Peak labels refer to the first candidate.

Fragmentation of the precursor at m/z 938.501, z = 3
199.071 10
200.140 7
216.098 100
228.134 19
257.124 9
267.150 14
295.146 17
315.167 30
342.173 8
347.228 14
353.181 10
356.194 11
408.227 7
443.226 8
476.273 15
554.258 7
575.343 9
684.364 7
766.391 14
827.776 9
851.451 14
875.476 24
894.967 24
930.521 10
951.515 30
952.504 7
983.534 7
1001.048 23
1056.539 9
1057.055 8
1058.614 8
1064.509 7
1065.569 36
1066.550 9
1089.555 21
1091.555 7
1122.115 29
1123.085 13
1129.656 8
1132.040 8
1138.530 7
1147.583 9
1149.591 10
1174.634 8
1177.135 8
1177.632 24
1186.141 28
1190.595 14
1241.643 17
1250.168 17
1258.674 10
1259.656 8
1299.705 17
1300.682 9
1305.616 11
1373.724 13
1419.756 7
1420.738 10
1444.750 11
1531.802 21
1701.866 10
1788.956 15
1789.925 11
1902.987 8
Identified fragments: b2-NH3 (199.071) | int AK (200.140) | b2 (216.098) | int QV (228.134) | int QQ (257.124) | b3 (315.167) | y3 (347.228) | int QVQ (356.194) | b4 (443.226) | y4 (476.273) | b5-NH3 (554.258) | y5 (575.343) | b6 (684.364) | y14++ (766.391) | y16++ (851.451) | y17++ (894.967) | y8 (930.521) | y18++ (951.515) | y19++ (1001.048) | y20-NH3++ (1057.055) | y9 (1058.614) | y20++ (1065.569) | y21++ (1122.115) | y10 (1129.656) | y22-H2O++ (1177.135) | y22-NH3++ (1177.632) | y22++ (1186.141) | y23-NH3++ (1241.643) | y23++ (1250.168) | y24++ (1299.705) | y12 (1373.724) | y13 (1444.750) | y14 (1531.802) | y17 (1788.956)
Peptide: SQVQQLEVISGLSADEAKNQLVESLK
Confidence: very strong, 99%
Mods: none
Intensity explained: 67%
Precursor neutral mass: 2812.481 Da

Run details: Species sampled: Maribacter sp. MAR_2009_72. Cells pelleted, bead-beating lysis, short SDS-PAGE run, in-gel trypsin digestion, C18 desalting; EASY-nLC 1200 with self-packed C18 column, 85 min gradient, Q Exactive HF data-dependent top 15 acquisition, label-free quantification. For digestion, trypsin was used. The instrument in this experiment was Q Exactive HF; ions were fragmented by HCD.